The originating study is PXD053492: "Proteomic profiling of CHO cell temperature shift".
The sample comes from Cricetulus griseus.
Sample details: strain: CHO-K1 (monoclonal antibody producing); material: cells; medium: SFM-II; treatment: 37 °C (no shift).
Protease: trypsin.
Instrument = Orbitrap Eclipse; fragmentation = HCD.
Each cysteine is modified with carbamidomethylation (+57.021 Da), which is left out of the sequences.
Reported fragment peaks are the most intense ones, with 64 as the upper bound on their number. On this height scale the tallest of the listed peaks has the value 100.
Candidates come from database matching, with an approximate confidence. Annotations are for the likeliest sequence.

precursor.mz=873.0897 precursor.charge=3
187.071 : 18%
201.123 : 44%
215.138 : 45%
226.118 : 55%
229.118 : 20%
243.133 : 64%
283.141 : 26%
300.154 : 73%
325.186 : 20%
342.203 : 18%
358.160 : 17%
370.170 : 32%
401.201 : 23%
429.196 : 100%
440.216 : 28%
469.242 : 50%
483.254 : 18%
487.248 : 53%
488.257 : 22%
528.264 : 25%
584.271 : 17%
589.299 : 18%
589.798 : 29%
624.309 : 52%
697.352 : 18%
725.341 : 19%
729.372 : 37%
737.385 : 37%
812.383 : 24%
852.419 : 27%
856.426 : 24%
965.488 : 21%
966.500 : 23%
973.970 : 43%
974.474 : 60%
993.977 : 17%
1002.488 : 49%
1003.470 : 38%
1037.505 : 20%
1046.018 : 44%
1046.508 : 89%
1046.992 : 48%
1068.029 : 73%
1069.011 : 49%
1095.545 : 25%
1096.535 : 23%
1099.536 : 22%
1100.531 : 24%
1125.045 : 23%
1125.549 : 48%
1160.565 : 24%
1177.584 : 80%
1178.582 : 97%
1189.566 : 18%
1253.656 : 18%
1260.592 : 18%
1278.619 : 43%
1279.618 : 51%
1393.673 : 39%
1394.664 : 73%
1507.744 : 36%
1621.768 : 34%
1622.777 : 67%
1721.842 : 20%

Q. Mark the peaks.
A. 487.248 = y5, 624.309 = y6, 737.385 = y7, 852.419 = y8, 965.488 = y9, 483.254 = y9++, 1177.584 = y11, 589.299 = y11++, 1278.619 = y12, 1393.673 = y13, 1621.768 = y15, 187.071 = b2, 300.154 = b3, 429.196 = b4, 528.264 = b5, 469.242 = y5-H2O, 1160.565 = y11-NH3, 401.201 = a4, 283.141 = int. GPQ, 325.186 = int. PQV, 342.203 = int. IEV, 358.160 = int. DIE, 370.170 = int. SGPQ, 440.216 = int. PQVD, 966.500 = y9 13C, 1178.582 = y11 13C, 1279.618 = y12 13C

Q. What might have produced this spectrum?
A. ADIEVSGPQVDIDTPDIDIHGPEGK
Assignment confidence: 99%
Runners-up: none close

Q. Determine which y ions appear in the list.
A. y5, y6, y7, y8, y9, y11, y12, y13 and y15.

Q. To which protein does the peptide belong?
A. Neuroblast differentiation-associated protein AHNAK isoform X20 (Ahnak, A0A9J7GVT0), residues 3896 to 3920.

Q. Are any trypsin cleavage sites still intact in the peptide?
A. No, none.

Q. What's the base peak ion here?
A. At m/z 429.196: b4, corresponding to the first 4 residues (ADIE), charge 1+.